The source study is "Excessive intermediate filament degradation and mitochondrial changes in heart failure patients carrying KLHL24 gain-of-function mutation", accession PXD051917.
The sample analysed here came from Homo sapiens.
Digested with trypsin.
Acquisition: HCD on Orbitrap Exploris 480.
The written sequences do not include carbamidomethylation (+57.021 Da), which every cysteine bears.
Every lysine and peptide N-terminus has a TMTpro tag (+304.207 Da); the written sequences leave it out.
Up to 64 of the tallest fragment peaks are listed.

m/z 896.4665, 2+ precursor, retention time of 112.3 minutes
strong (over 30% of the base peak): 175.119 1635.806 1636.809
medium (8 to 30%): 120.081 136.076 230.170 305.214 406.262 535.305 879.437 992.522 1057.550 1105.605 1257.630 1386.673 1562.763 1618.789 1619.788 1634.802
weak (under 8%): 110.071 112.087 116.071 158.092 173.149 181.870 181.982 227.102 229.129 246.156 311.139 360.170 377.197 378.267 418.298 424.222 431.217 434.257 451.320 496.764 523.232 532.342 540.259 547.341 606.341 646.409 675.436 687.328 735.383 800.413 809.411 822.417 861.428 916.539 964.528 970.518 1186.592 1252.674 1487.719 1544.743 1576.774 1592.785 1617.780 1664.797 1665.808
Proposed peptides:
- TEAESGLLFYMAR (prob. 99%)
Molecular formula: C74[13C]7H127N17[15N]2O24S | Calculated monoisotopic mass: 1790.9198 Da | Error: -0.7 ppm | Explained intensity: 48% | Bonds covered: 12 of 12 | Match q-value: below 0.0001 | Protein: Laminin subunit alpha-2 (LAMA2, P24043) | Residues: 2795-2807 | Protein's organism: Homo sapiens | Precursor neutral mass: 1790.918 Da | Residues the ladder does not order: none
Peak assignments: {"112.087": "immonium R-NH3", "120.081": "immonium F", "136.076": "immonium Y", "158.092": "y1-NH3", "175.119": "y1", "229.129": "y2-NH3", "246.156": "y2", "305.214": "intact tag", "311.139": "internal-FY", "360.170": "y3-NH3", "377.197": "y3", "378.267": "a1", "406.262": "b1", "424.222": "internal-LFY", "523.232": "y4-NH3", "535.305": "b2", "540.259": "y4", "606.341": "b3", "687.328": "y5", "735.383": "b4", "800.413": "y6", "822.417": "b5", "861.428": "b6-H2O", "879.437": "b6", "964.528": "a7", "970.518": "y8", "992.522": "b7", "1057.550": "y9", "1105.605": "b8", "1186.592": "y10", "1252.674": "b9", "1257.630": "y11", "1386.673": "y12"}